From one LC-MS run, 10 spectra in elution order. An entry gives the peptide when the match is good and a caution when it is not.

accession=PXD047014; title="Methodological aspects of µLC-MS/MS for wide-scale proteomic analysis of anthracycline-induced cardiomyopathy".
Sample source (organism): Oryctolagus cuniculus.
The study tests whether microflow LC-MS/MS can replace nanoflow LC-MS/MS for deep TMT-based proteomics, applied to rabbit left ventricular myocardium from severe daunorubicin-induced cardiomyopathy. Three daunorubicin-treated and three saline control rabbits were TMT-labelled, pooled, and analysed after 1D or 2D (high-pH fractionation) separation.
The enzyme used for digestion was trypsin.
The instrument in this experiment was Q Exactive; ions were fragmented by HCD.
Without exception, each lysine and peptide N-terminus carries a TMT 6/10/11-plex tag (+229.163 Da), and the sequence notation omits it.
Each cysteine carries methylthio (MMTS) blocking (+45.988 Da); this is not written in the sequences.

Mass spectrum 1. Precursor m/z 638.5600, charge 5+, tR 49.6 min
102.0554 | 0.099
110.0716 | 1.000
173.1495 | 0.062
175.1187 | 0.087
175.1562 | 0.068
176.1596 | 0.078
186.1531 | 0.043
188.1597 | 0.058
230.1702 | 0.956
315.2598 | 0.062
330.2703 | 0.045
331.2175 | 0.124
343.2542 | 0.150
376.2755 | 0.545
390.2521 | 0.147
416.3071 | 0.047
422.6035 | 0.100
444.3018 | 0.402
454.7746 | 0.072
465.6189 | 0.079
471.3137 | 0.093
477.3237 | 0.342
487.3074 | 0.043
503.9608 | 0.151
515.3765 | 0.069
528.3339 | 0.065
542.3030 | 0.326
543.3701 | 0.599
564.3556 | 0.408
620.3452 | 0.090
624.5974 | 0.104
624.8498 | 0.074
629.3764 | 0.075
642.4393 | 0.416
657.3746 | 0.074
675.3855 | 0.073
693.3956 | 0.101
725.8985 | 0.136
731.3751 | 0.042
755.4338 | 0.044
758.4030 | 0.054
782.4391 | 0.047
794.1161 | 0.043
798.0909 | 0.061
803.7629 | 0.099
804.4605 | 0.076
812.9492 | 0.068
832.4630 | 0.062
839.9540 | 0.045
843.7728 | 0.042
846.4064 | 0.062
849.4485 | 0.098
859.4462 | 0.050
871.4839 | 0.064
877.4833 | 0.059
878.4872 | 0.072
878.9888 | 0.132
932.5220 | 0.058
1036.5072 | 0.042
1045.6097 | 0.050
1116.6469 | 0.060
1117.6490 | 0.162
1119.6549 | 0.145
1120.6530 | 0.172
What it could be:
1. TLVVHEKEDDLGKGGNDESTK isolated at M+1 | almost certain
Modified residues: only the fixed ones; Theoretical neutral mass: 3186.7544 Da; Cleavages seen: 17 of 20; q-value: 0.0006; Source protein: Superoxide dismutase [Cu-Zn] (SOD1, P09212); Precursor neutral mass: 3187.764 Da (M+1 peak)
Assignments:
102.0554: immonium E
110.0716: immonium H
230.1702: tag ion
331.2175: b1
376.2755: y1
390.2521: b5²⁺
416.3071: a2
422.6035: b7³⁺
444.3018: b2
454.7746: b6²⁺
465.6189: b8³⁺
477.3237: y2
487.3074: internal-EK
503.9608: b9³⁺
515.3765: a3
542.3030: b10³⁺
543.3701: b3
564.3556: y3
642.4393: b4
675.3855: y4-H2O
693.3956: y4
725.8985: y10²⁺
731.3751: internal-EKED
755.4338: b9²⁺
782.4391: y11²⁺
794.1161: b16³⁺
803.7629: y16³⁺
812.9492: b10²⁺
832.4630: b17³⁺
839.9540: y12²⁺
849.4485: y17³⁺
1036.5072: y8

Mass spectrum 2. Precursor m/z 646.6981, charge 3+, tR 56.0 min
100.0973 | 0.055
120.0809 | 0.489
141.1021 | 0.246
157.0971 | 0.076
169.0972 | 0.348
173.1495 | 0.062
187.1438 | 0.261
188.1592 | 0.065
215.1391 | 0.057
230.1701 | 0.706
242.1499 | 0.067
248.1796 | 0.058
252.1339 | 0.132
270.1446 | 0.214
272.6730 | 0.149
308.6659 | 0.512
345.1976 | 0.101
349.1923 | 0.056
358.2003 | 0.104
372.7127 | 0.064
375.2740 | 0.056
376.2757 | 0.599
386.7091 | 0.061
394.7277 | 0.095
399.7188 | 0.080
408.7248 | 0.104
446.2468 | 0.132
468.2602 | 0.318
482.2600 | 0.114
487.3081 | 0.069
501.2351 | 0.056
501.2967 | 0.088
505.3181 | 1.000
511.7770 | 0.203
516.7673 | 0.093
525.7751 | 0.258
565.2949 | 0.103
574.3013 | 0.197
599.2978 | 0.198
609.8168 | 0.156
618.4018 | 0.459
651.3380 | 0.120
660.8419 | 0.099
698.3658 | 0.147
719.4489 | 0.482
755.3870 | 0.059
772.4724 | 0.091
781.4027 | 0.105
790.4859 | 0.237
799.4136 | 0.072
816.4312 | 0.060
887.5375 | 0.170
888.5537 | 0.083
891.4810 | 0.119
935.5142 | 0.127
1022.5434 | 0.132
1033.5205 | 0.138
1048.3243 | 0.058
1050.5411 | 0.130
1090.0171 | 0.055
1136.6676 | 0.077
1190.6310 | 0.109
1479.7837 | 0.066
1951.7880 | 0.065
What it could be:
1. DRDVTFSPATIEK isolated at M+1 | almost certain
Modified residues: only the fixed ones; Theoretical neutral mass: 1936.0671 Da; Cleavages seen: 12 of 12; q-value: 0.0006; Source protein: Mesencephalic astrocyte derived neurotrophic factor (MANF, G1SZ15); Precursor neutral mass: 1937.072 Da (M+1 peak)
Assignments:
120.0809: immonium F
141.1021: internal-PA-CO
169.0972: internal-PA
187.1438: internal-TI-CO
215.1391: internal-TI
230.1701: tag ion
242.1499: b2-H2O²⁺
252.1339: internal-PAT-H2O
270.1446: internal-PAT
308.6659: b3²⁺
345.1976: b1
349.1923: b4-H2O²⁺
358.2003: b4²⁺
376.2757: y1
399.7188: b5-H2O²⁺
408.7248: b5²⁺
482.2600: b6²⁺
487.3081: y2-H2O
501.2967: b2
505.3181: y2
516.7673: b7-H2O²⁺
525.7751: b7²⁺
565.2949: b8-H2O²⁺
574.3013: b8²⁺
599.2978: b3-NH3
609.8168: b9²⁺
618.4018: y3
651.3380: b10-H2O²⁺
698.3658: b4-NH3
719.4489: y4
772.4724: y5-H2O
781.4027: b12²⁺
790.4859: y5
799.4136: b5-NH3
816.4312: b5
887.5375: y6
1022.5434: a7
1033.5205: b7-NH3
1050.5411: b7

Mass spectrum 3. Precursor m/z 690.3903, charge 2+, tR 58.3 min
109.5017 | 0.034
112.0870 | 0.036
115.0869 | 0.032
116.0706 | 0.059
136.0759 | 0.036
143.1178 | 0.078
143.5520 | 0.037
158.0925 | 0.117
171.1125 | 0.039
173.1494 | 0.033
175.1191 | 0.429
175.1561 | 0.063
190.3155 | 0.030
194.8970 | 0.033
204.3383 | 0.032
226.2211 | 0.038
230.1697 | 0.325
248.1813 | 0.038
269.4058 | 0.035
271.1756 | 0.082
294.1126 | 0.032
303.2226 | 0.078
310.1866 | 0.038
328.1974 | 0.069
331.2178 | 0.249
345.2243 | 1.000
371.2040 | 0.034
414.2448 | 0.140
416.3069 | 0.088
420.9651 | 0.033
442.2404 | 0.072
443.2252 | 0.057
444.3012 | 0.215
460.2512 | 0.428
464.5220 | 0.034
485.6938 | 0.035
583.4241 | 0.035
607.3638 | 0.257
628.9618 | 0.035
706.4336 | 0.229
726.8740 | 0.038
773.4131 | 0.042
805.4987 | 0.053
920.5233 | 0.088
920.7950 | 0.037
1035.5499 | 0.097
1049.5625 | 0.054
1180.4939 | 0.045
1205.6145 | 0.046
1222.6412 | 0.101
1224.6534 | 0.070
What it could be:
1. TIYVVDN[Deamidated]GLR | almost certain
Modified residues: deamidation on N7; Theoretical neutral mass: 1378.7659 Da; Cleavages seen: 8 of 9; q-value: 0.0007; Source protein: Protein unc-45 homolog B (UNC45B, G1TGC6); Precursor neutral mass: 1378.766 Da
Assignments:
112.0870: immonium R-NH3
136.0759: immonium Y
143.1178: internal-GL-CO
158.0925: y1-NH3
171.1125: internal-GL
175.1191: y1
230.1697: tag ion
271.1756: y2-NH3
303.2226: a1
328.1974: y3-NH3
331.2178: b1
345.2243: y3
416.3069: a2
442.2404: y4-H2O
443.2252: y4-NH3
444.3012: b2
460.2512: y4
607.3638: b3
706.4336: b4
773.4131: y7
805.4987: b5
920.5233: b6
1035.5499: b7
1049.5625: y9

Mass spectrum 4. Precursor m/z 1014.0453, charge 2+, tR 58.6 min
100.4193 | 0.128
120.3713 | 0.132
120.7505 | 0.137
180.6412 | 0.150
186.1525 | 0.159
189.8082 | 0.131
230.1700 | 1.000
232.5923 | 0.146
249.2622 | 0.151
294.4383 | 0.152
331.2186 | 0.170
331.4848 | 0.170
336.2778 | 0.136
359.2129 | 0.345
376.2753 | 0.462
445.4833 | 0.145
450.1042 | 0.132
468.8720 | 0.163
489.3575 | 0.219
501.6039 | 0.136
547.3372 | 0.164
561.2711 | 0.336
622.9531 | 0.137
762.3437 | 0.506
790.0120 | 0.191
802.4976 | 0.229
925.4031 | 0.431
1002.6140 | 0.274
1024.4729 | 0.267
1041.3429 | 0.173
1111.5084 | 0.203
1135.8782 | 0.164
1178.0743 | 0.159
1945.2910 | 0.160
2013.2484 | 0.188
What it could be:
1. ESDNSYVSLNAQLK isolated at M+1 | almost certain
Modified residues: only the fixed ones; Theoretical neutral mass: 2025.0784 Da; Cleavages seen: 9 of 13; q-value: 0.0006; Source protein: C-reactive protein (CRP, P02742); Precursor neutral mass: 2026.076 Da (M+1 peak)
Assignments:
230.1700: tag ion
331.2186: a1
359.2129: b1
376.2753: y1
489.3575: y2
561.2711: b3
762.3437: b5
802.4976: y5
925.4031: b6
1002.6140: y7
1024.4729: b7
1111.5084: b8

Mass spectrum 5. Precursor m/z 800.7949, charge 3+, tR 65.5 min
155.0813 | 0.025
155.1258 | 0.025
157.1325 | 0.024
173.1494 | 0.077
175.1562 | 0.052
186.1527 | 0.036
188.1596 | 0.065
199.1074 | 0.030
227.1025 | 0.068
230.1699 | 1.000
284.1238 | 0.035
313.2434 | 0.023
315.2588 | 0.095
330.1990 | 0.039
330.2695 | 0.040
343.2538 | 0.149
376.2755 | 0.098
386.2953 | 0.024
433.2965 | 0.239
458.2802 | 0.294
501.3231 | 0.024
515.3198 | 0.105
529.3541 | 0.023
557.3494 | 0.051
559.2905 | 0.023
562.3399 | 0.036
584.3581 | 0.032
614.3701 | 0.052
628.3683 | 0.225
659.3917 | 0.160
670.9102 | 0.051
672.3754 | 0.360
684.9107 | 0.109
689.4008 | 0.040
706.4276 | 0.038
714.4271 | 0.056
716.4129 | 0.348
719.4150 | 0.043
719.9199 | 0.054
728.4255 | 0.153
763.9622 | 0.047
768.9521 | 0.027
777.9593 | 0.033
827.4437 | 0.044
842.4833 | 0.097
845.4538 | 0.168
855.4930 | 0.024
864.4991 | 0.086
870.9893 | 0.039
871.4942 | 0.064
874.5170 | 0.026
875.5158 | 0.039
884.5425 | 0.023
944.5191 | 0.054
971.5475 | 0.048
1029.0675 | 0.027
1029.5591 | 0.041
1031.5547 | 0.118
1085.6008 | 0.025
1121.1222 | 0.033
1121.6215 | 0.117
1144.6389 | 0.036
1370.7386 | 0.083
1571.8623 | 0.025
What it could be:
1. LDVDKPEISVEGPEGK isolated at M+1 | almost certain
Modified residues: only the fixed ones; Theoretical neutral mass: 2398.3564 Da; Cleavages seen: 14 of 15; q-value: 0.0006; Precursor neutral mass: 2399.363 Da (M+1 peak)
Assignments:
155.0813: internal-GP
199.1074: internal-PE-CO
227.1025: internal-PE
230.1699: tag ion
284.1238: internal-EGP
315.2588: a1
330.1990: y4²⁺
343.2538: b1
376.2755: y1
433.2965: y2
458.2802: b2
515.3198: b5²⁺
529.3541: a3
557.3494: b3
562.3399: y3
584.3581: internal-KPE
628.3683: b7²⁺
659.3917: y4
672.3754: b4
684.9107: b8²⁺
716.4129: y5
719.4150: b9-H2O²⁺
719.9199: b9-H2O²⁺ isotope
728.4255: b9²⁺
768.9521: b10-H2O²⁺
777.9593: b10²⁺
827.4437: y6-H2O
842.4833: b11²⁺
845.4538: y6
855.4930: y12-H2O²⁺
864.4991: y12²⁺
870.9893: b12²⁺
871.4942: b12²⁺ isotope
944.5191: y7
971.5475: y14²⁺
1029.0675: y15²⁺
1031.5547: y8
1144.6389: y9
1370.7386: y11

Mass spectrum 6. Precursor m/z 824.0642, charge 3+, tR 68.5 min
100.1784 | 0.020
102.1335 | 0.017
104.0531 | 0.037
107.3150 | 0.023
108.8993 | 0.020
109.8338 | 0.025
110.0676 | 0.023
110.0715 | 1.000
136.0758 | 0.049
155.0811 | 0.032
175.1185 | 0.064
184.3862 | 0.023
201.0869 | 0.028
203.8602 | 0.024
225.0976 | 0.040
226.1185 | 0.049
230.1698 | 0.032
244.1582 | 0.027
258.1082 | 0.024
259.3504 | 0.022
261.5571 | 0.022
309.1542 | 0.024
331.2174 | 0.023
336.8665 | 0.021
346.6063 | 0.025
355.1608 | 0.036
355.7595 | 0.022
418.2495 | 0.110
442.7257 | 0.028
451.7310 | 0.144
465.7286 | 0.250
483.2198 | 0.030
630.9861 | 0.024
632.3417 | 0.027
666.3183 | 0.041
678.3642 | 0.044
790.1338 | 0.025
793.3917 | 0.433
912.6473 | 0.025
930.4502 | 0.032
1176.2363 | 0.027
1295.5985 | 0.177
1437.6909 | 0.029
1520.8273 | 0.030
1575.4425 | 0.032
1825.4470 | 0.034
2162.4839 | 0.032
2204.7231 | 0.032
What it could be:
1. TSPYDHMLPGAEQFAEYAGR isolated at M+1 | highly likely
Modified residues: only the fixed ones; Theoretical neutral mass: 2468.1633 Da; Cleavages seen: 8 of 19; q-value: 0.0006; Precursor neutral mass: 2469.171 Da (M+1 peak)
Assignments:
104.0531: immonium M
110.0715: immonium H
136.0758: immonium Y
155.0811: internal-PG
175.1185: y1
201.0869: internal-AE
226.1185: internal-PGA
230.1698: tag ion
258.1082: internal-EQ
331.2174: b1
355.1608: internal-PGAE
418.2495: b2
465.7286: b6²⁺
483.2198: internal-PGAEQ
666.3183: y6
678.3642: b4
793.3917: b5
930.4502: b6
1295.5985: y12

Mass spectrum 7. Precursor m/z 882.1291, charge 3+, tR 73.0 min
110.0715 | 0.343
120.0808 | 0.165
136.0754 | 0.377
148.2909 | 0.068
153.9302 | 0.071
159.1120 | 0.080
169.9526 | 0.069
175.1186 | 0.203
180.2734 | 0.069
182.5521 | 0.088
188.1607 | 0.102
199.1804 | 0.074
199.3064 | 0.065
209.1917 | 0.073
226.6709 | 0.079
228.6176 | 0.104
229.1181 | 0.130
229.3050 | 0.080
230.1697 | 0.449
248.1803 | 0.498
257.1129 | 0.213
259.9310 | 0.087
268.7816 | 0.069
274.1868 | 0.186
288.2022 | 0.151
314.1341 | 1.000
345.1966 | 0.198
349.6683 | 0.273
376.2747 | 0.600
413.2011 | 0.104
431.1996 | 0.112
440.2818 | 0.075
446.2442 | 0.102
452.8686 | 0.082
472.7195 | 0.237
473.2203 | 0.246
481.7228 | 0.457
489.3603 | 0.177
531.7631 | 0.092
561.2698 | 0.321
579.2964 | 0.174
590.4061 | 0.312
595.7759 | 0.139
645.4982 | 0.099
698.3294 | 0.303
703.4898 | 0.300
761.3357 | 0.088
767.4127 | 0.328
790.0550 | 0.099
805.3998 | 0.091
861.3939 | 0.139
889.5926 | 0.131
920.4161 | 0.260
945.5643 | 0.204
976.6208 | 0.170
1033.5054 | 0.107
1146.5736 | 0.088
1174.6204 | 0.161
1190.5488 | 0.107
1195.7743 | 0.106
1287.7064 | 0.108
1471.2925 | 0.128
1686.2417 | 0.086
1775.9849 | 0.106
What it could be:
1. TDDHYTVETDNFSSVLTIK isolated at M+1 | highly likely
2. TDDHYTVETDN[Deamidated]FSSVLTIK | less likely
Either deamidation, or the instrument picked a heavier isotope.
Modified residues: only the fixed ones; Theoretical neutral mass: 2642.3481 Da; Cleavages seen: 12 of 18; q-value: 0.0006; Source protein: Titin (A0A5F9CAU8); Precursor neutral mass: 2643.365 Da (M+1 peak)
Assignments, taking the likeliest candidate:
110.0715: immonium H
120.0808: immonium F
136.0754: immonium Y
229.1181: internal-VE
230.1697: tag ion
349.6683: b4²⁺
376.2747: y1
431.1996: b5²⁺
446.2442: b2
472.7195: b6-H2O²⁺
473.2203: b6-H2O²⁺ isotope
481.7228: b6²⁺
489.3603: y2
561.2698: b3
590.4061: y3
595.7759: b8²⁺
698.3294: b4
703.4898: y4
861.3939: b5
889.5926: y6
976.6208: y7
1190.5488: b8

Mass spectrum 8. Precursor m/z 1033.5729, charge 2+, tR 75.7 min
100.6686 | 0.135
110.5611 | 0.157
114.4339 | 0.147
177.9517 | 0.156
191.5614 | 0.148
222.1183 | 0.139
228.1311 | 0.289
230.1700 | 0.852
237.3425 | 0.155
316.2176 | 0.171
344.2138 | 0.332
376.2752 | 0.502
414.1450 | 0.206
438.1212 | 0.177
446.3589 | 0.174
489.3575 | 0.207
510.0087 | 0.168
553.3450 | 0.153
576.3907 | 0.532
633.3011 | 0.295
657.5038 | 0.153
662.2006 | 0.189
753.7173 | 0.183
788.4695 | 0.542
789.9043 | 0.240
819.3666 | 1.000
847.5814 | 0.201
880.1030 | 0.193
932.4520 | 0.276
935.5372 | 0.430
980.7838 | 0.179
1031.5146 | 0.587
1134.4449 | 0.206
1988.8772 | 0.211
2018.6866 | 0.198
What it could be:
1. NSSDADLVVFPDSLK isolated at M+1 | almost certain
Modified residues: only the fixed ones; Theoretical neutral mass: 2064.1145 Da; Cleavages seen: 10 of 14; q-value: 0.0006; Source protein: 2'-5' oligoadenylate synthase (OAS2, G1TAA7); Precursor neutral mass: 2065.131 Da (M+1 peak)
Assignments:
230.1700: tag ion
316.2176: a1
344.2138: b1
376.2752: y1
489.3575: y2
576.3907: y3
633.3011: b4
788.4695: y5
819.3666: b6
932.4520: b7
935.5372: y6
1031.5146: b8

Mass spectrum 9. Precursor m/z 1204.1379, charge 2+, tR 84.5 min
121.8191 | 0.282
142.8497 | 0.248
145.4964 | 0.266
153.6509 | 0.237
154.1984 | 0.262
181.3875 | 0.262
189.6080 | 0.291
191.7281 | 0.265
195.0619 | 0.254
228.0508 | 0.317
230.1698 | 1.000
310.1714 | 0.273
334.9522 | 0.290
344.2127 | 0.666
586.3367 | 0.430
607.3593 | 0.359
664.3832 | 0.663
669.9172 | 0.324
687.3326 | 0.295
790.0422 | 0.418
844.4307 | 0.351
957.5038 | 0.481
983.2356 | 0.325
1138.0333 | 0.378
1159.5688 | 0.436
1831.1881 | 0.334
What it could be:
1. NLQ[Deamidated]EEISDLTEQLGSSGK | more likely than not
2. N[Deamidated]LQEEISDLTEQLGSSGK | less likely
The doubt is over which residue is modified.
Source protein: Myosin-7 (MYH7, G1TW48); Precursor neutral mass: 2406.261 Da
Assignments, taking the likeliest candidate:
230.1698: tag ion
344.2127: b1
586.3367: b3
607.3593: y4
664.3832: y5
844.4307: b5
957.5038: b6
1159.5688: b8

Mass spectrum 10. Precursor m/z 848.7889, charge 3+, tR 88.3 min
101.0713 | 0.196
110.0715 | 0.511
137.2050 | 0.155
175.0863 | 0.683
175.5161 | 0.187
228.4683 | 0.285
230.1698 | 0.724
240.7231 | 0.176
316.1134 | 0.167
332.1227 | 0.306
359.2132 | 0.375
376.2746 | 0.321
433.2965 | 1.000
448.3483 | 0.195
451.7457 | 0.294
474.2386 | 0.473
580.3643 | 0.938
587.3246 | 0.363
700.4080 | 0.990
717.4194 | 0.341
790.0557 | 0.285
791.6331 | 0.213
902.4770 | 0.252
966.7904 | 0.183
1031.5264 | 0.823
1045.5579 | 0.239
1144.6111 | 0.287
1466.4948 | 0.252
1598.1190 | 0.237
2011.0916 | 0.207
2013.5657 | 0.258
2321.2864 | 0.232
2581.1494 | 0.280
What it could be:
1. EDLIW[Oxidation]ELLNQAQEHFGK | more likely than not
Precursor neutral mass: 2543.345 Da
Assignments:
101.0713: immonium Q
110.0715: immonium H
230.1698: tag ion
332.1227: internal-W[Oxidation]E
359.2132: b1
376.2746: y1
433.2965: y2
474.2386: b2
580.3643: y3
587.3246: b3
700.4080: b4
717.4194: y4
902.4770: b5
1031.5264: b6
1045.5579: y7
1144.6111: b7